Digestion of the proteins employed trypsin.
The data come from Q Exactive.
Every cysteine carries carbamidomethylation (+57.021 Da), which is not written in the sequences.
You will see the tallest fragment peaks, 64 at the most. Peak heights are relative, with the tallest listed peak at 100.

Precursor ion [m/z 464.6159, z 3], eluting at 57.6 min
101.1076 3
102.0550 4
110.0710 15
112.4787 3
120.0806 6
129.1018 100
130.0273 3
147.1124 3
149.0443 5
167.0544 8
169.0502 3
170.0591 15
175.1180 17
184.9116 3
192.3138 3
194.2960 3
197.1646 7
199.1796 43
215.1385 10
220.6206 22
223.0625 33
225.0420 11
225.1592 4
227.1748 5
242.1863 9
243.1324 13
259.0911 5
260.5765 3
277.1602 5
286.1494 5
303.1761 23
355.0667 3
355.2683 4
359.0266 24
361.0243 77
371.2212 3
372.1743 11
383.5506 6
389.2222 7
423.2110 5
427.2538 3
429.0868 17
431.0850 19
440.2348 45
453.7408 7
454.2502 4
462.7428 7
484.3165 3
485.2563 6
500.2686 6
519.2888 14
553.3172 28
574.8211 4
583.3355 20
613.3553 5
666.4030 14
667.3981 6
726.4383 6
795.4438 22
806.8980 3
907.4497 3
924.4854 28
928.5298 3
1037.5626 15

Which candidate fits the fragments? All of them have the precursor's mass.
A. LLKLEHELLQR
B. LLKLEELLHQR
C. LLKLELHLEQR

The answer is B, LLKLEELLHQR. Matched b and y ions by option: 10 for A, 16 for B and 10 for C.

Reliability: 99%
Explained peaks: 101.1076 = immonium K | 102.0550 = immonium E | 110.0710 = immonium H | 175.1180 = y1 | 199.1796 = a2 | 215.1385 = internal LE-CO | 220.6206 = y3²⁺ | 227.1748 = b2 | 242.1863 = internal LK | 243.1324 = internal LE | 259.0911 = internal EE | 277.1602 = y4²⁺ | 286.1494 = y2-NH3 | 303.1761 = y2 | 355.2683 = b3 | 372.1743 = internal LEE | 389.2222 = y6-H2O²⁺ | 423.2110 = y3-NH3 | 440.2348 = y3 | 453.7408 = y7-H2O²⁺ | 462.7428 = y7²⁺ | 485.2563 = internal LEEL | 500.2686 = internal KLEE | 519.2888 = y8²⁺ | 553.3172 = y4 | 574.8211 = y9-NH3²⁺ | 583.3355 = y9²⁺ | 666.4030 = y5 | 726.4383 = b6 | 795.4438 = y6 | 924.4854 = y7 | 1037.5626 = y8